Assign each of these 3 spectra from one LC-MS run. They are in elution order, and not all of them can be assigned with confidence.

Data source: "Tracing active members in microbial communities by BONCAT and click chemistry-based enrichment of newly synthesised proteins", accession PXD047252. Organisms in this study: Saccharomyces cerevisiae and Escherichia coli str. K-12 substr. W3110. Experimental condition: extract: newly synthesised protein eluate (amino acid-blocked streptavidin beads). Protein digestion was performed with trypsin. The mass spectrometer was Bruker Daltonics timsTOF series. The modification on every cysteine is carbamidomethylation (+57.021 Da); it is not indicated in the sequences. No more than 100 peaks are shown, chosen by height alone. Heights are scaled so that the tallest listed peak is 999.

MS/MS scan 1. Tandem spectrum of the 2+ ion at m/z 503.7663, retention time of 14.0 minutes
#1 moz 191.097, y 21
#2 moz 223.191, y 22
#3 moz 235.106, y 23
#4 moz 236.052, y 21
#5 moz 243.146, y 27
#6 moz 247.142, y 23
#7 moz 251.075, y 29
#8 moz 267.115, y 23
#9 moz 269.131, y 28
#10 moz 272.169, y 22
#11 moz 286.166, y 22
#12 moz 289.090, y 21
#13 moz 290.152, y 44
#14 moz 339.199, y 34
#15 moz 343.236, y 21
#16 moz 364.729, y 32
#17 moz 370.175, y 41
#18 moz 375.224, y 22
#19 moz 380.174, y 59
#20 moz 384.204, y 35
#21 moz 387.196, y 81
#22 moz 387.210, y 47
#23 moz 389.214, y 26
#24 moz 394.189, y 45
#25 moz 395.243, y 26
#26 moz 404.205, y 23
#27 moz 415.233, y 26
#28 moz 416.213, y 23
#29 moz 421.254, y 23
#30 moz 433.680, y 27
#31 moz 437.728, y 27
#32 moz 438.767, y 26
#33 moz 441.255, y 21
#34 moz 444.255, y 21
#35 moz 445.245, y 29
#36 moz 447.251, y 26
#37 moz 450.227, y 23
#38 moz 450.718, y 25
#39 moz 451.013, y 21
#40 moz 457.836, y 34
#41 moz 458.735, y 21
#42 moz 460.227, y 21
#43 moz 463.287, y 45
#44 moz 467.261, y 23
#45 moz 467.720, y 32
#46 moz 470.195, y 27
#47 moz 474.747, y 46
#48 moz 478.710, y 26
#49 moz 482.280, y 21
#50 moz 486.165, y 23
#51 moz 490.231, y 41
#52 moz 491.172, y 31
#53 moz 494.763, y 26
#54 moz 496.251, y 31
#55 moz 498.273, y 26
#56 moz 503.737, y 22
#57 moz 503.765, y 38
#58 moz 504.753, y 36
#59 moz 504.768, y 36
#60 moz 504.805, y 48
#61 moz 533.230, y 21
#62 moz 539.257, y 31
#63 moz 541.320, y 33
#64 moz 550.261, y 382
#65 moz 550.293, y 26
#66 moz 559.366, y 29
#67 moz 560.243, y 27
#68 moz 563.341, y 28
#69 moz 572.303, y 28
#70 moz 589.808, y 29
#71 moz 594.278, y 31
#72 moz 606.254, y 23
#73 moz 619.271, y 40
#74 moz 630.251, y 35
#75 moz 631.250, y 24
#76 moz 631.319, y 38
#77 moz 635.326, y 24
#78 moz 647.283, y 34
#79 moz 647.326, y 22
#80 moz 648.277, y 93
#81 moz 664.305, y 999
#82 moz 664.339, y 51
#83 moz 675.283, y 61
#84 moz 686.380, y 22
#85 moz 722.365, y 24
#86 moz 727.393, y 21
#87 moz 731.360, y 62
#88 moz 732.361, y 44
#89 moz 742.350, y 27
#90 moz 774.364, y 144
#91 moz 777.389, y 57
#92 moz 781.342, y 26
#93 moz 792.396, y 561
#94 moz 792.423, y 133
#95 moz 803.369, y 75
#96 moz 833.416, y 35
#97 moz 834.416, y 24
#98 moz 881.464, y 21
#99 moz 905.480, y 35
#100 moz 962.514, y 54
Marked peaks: 664.305 -> y5 | 792.396 -> y6 | 550.261 -> y4 | 387.196 -> y3 | 370.175 -> y3-NH3 | 503.765 -> prec²⁺ | 905.480 -> y7 | 647.283 -> y5-NH3 | 243.146 -> int. KN | 494.763 -> prec-H2O²⁺ | 267.115 -> y4-NH3²⁺ | 533.230 -> y4-NH3 | 343.236 -> b3
First choice: TLKNYPDR
Certainty: 0.70
Neutral mass: 1005.518 Da

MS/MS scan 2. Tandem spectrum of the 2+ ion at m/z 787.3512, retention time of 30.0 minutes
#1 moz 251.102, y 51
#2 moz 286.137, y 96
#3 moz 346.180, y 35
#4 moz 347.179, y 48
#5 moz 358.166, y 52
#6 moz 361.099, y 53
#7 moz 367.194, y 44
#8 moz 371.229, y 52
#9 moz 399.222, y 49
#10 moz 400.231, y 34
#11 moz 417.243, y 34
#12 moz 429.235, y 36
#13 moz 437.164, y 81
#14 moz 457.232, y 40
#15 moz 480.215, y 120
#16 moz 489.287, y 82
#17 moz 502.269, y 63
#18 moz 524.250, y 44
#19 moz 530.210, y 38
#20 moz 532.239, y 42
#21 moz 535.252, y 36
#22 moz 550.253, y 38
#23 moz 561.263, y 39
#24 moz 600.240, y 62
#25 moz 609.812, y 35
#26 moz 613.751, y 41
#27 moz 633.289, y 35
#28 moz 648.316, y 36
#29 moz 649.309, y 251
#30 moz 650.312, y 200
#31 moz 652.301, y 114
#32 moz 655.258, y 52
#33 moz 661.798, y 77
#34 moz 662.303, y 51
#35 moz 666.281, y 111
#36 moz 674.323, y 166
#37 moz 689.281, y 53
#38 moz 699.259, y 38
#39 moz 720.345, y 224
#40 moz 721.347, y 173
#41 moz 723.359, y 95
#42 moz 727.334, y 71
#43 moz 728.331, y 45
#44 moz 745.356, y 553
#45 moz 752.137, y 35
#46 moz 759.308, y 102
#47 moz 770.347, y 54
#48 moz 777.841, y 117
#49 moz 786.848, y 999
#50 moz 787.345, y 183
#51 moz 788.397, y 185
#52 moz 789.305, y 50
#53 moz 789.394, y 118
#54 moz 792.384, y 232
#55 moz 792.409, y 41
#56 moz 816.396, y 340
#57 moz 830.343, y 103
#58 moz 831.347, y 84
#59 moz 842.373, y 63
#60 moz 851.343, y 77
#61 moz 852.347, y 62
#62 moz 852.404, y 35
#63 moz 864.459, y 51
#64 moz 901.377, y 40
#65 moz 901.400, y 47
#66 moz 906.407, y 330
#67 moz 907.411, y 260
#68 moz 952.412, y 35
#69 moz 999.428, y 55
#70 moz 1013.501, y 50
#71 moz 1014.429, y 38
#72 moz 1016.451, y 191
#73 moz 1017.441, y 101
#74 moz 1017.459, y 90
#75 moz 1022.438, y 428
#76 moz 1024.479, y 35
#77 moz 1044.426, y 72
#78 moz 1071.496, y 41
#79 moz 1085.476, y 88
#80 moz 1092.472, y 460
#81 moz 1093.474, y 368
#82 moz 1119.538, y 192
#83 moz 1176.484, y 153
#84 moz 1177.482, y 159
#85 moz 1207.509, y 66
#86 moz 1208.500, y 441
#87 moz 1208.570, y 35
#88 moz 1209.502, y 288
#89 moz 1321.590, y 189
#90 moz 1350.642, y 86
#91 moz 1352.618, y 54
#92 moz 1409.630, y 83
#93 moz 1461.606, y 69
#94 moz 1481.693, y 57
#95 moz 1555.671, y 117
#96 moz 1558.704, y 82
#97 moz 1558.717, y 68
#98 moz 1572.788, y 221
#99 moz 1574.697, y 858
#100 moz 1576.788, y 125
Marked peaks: no ion series assigned
First choice: no confident match
Neutral mass: 1572.688 Da

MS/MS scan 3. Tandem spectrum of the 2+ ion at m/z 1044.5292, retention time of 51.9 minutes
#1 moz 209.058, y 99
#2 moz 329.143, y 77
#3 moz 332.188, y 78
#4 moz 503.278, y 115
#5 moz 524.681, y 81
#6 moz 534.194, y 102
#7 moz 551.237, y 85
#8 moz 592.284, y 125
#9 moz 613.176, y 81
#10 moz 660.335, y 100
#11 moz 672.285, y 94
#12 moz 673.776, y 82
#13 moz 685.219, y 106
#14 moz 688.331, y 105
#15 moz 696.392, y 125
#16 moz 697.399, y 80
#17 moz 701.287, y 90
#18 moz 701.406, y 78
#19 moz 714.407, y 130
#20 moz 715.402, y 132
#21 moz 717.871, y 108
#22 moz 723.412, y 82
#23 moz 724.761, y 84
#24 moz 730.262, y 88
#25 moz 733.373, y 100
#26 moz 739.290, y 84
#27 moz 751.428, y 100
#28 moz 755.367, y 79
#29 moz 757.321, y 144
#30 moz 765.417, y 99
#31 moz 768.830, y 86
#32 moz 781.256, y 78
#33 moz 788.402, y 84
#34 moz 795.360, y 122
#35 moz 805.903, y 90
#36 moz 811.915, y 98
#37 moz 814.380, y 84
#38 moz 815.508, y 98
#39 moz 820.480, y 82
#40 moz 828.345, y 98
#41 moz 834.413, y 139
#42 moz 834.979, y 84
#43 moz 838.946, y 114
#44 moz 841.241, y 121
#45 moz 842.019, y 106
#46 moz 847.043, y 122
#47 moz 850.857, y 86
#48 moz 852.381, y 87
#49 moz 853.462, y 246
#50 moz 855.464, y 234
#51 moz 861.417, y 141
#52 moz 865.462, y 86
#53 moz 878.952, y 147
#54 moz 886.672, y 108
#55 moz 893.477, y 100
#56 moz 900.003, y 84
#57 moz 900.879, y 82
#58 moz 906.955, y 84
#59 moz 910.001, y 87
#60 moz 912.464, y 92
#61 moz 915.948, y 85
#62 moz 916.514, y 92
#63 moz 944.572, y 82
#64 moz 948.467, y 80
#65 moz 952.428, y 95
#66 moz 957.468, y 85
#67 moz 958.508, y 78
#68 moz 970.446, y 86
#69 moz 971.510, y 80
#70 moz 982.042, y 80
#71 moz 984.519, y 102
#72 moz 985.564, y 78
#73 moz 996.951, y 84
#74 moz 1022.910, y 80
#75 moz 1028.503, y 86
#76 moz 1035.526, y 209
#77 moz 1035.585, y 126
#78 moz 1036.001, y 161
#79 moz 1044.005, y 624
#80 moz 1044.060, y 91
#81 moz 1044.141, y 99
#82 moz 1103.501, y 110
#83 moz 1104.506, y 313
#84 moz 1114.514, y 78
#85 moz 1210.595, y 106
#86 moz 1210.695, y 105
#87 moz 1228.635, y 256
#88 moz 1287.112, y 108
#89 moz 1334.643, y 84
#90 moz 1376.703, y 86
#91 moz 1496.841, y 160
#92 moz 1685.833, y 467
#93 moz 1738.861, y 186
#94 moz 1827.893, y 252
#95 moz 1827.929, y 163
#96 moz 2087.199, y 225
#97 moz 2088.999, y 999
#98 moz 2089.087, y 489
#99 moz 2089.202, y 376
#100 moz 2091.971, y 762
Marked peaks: no ion series assigned
First choice: no confident match
Neutral mass: 2087.044 Da